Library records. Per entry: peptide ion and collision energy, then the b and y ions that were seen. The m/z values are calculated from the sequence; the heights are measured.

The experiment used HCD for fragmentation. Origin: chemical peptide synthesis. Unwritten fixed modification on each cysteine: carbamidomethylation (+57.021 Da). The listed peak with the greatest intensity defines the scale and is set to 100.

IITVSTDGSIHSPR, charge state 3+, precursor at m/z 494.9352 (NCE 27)
[175.119, 1%] (y1)
[227.175, 27%] (b2)
[248.635, 2%] (y4^2)
[272.172, 7%] (y2)
[305.177, 1%] (y5^2)
[328.223, 5%] (b3)
[359.204, 14%] (y3)
[377.204, 7%] (y7^2)
[427.292, 1%] (b4)
[434.717, 4%] (y8^2)
[485.241, 12%] (y9^2)
[496.263, 13%] (y4)
[528.757, 69%] (y10^2)
[578.291, 23%] (y11^2)
[609.347, 4%] (y5)
[628.815, 100%] (y12^2)
[685.357, 11%] (y13^2)
[696.379, 2%] (y6)
[753.400, 14%] (y7)
[868.427, 10%] (y8)
[969.475, 8%] (y9)
[1056.507, 33%] (y10)
[1155.575, 1%] (y11)

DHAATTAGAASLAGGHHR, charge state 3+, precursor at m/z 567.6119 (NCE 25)
[175.119, 10%] (y1)
[253.093, 55%] (b2)
[312.178, 5%] (y2)
[317.662, 5%] (y6^2)
[324.130, 29%] (b3)
[374.204, 5%] (y7^2)
[395.167, 6%] (b4)
[398.683, 12%] (b9^2)
[417.720, 13%] (y8^2)
[434.201, 18%] (b10^2)
[453.239, 4%] (y9^2)
[477.717, 18%] (b11^2)
[506.258, 6%] (y4)
[517.268, 5%] (y11^2)
[563.280, 42%] (y5)
[603.310, 6%] (y13^2)
[634.317, 42%] (y6)
[653.834, 23%] (y14^2)
[689.353, 44%] (y15^2)
[695.329, 5%] (b16^2)
[724.871, 100%] (y16^2)
[747.401, 12%] (y7)
[763.858, 7%] (b17^2)
[796.358, 6%] (b9)
[834.433, 23%] (y8)
[867.396, 4%] (b10)
[905.470, 7%] (y9)
[954.428, 5%] (b11)

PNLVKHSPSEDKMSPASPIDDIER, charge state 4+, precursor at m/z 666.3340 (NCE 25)
[175.119, 5%] (y1)
[212.103, 11%] (b2)
[304.162, 2%] (y2)
[325.187, 7%] (b3)
[388.724, 12%] (b7^2)
[417.246, 6%] (y3)
[424.255, 3%] (b4)
[429.222, 100%] (y7^2)
[472.738, 25%] (y8^2)
[532.273, 11%] (y4)
[549.943, 3%] (b15^3)
[556.783, 11%] (y10^2)
[573.622, 16%] (b16^3)
[600.299, 2%] (y11^2)
[602.633, 45%] (b17^3)
[602.801, 3%] (b11^2)
[629.632, 15%] (y17^3)
[634.984, 22%] (b18^3)
[647.299, 46%] (y5)
[658.642, 5%] (y18^3)
[672.679, 7%] (b19^3)
[704.328, 6%] (y19^3)
[711.021, 7%] (b20^3)
[760.384, 18%] (y6)
[775.885, 15%] (b14^2)
[780.050, 7%] (y21^3)
[817.744, 11%] (y22^3)
[855.759, 15%] (y23^3)
[857.436, 44%] (y7)
[859.930, 20%] (b16^2)
[903.446, 51%] (b17^2)
[943.944, 13%] (y17^2)
[944.468, 19%] (y8)

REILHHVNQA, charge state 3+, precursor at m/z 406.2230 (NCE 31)
[286.151, 9%] (b2)
[325.193, 3%] (b5^2)
[393.722, 65%] (b6^2)
[399.235, 21%] (b3)
[443.256, 18%] (b7^2)
[500.278, 30%] (b8^2)
[512.319, 13%] (b4)
[564.307, 3%] (b9^2)
[649.378, 100%] (b5)
[786.437, 6%] (b6)

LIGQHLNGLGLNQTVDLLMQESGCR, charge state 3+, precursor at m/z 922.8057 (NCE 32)
[175.119, 9%] (y1)
[227.175, 9%] (b2)
[284.197, 1%] (b3)
[335.150, 5%] (y2)
[392.171, 20%] (y3)
[412.255, 1%] (b4)
[417.235, 1%] (b8^2)
[434.176, 2%] (y7^2)
[479.203, 40%] (y4)
[502.288, 4%] (b10^2)
[549.314, 8%] (b5)
[558.830, 1%] (b11^2)
[608.246, 34%] (y5)
[615.851, 7%] (b12^2)
[654.308, 1%] (y11^2)
[662.398, 12%] (b6)
[679.881, 18%] (b13^2)
[730.404, 12%] (b14^2)
[736.304, 50%] (y6)
[776.441, 11%] (b7)
[833.463, 11%] (b8)
[837.452, 13%] (b16^2)
[867.345, 100%] (y7)
[893.994, 3%] (b17^2)
[946.547, 27%] (b9)
[980.429, 56%] (y8)
[1003.568, 25%] (b10)
[1093.513, 23%] (y9)
[1116.652, 24%] (b11)
[1208.540, 57%] (y10)
[1216.634, 1%] (b23^2)
[1230.695, 13%] (b12)
[1307.608, 22%] (y11)
[1358.754, 5%] (b13)
[1408.656, 14%] (y12)
[1459.802, 2%] (b14)
[1536.714, 2%] (y13)
[1558.870, 1%] (b15)
[1650.757, 2%] (y14)
[1673.897, 2%] (b16)

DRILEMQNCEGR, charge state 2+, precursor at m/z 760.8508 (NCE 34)
[175.119, 29%] (y1)
[232.140, 31%] (y2)
[272.135, 13%] (b2)
[361.183, 4%] (y3)
[498.303, 8%] (b4)
[627.346, 14%] (b5)
[635.257, 7%] (y5)
[703.337, 100%] (y11^2)
[758.387, 6%] (b6)
[763.315, 6%] (y6)
[886.445, 5%] (b7)
[894.356, 23%] (y7)
[1000.488, 8%] (b8)
[1023.398, 15%] (y8)
[1136.482, 18%] (y9)
[1249.566, 11%] (y10)
[1289.561, 6%] (b10)

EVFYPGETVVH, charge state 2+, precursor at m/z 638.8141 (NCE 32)
[156.077, 20%] (y1)
[229.118, 55%] (b2)
[255.145, 19%] (y2)
[354.214, 5%] (y3)
[369.693, 33%] (y7^2)
[376.187, 22%] (b3)
[451.224, 4%] (y8^2)
[455.261, 6%] (y4)
[584.304, 8%] (y5)
[641.325, 14%] (y6)
[738.378, 100%] (y7)
[901.441, 15%] (y8)
[1048.510, 8%] (y9)

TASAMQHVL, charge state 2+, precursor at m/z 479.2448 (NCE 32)
[132.102, 14%] (y1)
[173.092, 100%] (b2)
[231.170, 7%] (y2)
[260.124, 10%] (b3)
[314.168, 5%] (y5^2)
[349.686, 3%] (y6^2)
[368.229, 61%] (y3)
[496.288, 11%] (y4)
[627.328, 32%] (y5)
[698.365, 24%] (y6)
[727.319, 3%] (b7)
[785.397, 63%] (y7)
[856.435, 9%] (y8)

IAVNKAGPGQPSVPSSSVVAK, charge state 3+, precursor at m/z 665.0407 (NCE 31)
[147.113, 4%] (y1)
[185.128, 30%] (b2)
[218.150, 4%] (y2)
[284.197, 5%] (b3)
[317.218, 4%] (y3)
[387.721, 31%] (y8^2)
[398.240, 3%] (b4)
[437.256, 2%] (y9^2)
[468.767, 8%] (b10^2)
[503.319, 1%] (y5)
[517.293, 1%] (b11^2)
[526.335, 3%] (b5)
[529.298, 22%] (y11^2)
[560.809, 3%] (b12^2)
[590.351, 3%] (y6)
[597.372, 4%] (b6)
[654.393, 4%] (b7)
[670.364, 2%] (y14^2)
[677.383, 8%] (y7)
[734.394, 2%] (y16^2)
[774.436, 100%] (y8)
[789.418, 1%] (b17^2)
[798.441, 3%] (y17^2)
[808.468, 4%] (b9)
[855.463, 8%] (y18^2)
[873.504, 9%] (y9)
[904.997, 18%] (y19^2)
[936.526, 23%] (b10)
[940.515, 9%] (y20^2)
[960.536, 7%] (y10)
[1057.589, 34%] (y11)
[1120.611, 2%] (b12)
[1219.679, 3%] (b13)
[1339.722, 1%] (y14)
[1396.743, 2%] (y15)